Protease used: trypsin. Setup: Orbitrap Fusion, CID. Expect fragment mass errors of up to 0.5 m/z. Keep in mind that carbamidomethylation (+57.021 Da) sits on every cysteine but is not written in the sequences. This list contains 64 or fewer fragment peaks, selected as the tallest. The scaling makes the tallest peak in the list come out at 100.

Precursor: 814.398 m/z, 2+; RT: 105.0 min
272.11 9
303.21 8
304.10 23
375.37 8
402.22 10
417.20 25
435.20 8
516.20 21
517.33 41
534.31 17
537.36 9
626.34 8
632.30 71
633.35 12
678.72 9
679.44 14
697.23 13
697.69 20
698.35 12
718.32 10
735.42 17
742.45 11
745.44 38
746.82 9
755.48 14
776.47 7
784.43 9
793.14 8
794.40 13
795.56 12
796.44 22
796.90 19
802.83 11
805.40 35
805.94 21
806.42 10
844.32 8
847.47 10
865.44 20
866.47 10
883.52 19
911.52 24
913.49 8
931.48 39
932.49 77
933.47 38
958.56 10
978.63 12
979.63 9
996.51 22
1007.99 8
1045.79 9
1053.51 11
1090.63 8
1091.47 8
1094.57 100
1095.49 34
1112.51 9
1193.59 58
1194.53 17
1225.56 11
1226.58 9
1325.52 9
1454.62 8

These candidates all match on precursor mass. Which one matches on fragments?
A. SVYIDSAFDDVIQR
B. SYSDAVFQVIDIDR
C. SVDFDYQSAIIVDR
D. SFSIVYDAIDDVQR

Answer D: SFSIVYDAIDDVQR. Count the b and y ions that match: 4 for A, 1 for B, 0 for C and 15 for D.

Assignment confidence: 99%
Identified fragments: 1094.57 (y(9)+) | 632.30 (y(5)+) | 1193.59 (y(10)+) | 517.33 (y(4)+) | 931.48 (y(8)+) | 745.44 (y(6)+) | 805.40 (p-H2O++) | 1095.49 (y(9)+ iso1) | 417.20 (b(4)-H2O+) | 304.10 (b(3)-H2O+) | 996.51 (b(9)+) | 865.44 (b(8)-H2O+) | 883.52 (b(8)+) | 1194.53 (y(10)+ iso1) | 534.31 (b(5)+) | 679.44 (b(6)-H2O+) | 794.40 (b(7)-H2O+) | 978.63 (b(9)-H2O+) | 633.35 (y(5)+ iso1) | 866.47 (b(8)-H2O+ iso1) | 402.22 (y(3)+) | 784.43 (a(7)+) | 979.63 (b(9)-H2O+ iso1) | 913.49 (y(8)-H2O+) | 435.20 (b(4)+) | 303.21 (y(2)+)